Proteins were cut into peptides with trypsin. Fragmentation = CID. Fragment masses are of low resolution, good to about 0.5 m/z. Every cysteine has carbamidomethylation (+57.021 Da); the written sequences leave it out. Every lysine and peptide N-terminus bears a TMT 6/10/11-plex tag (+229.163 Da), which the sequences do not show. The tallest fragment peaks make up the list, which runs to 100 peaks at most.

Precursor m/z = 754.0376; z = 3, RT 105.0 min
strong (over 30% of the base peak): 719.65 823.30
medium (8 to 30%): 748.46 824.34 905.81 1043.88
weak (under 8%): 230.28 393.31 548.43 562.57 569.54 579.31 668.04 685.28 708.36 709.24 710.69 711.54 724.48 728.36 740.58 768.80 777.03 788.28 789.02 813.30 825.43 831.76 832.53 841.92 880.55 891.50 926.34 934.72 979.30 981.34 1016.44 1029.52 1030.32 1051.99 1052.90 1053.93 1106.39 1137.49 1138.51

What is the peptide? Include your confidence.
* YWEDGSRPNLQSFFER - 0.99

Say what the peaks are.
[(719.65, "y12^2"), (823.30, "b4"), (1043.88, "b15^2"), (824.34, "b4 isotope"), (905.81, "b13^2"), (934.72, "y15^2"), (777.03, "y13^2"), (708.36, "b3"), (1137.49, "y9"), (1138.51, "y9 isotope"), (393.31, "b1"), (685.28, "y5"), (709.24, "b3 isotope")]

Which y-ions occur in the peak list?
y5, y9, y12, y13 and y15.

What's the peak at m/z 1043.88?
m/z 1043.88 is identified as b15^2, representing the first 15 residues (YWEDGSRPNLQSFFE), charge 2+.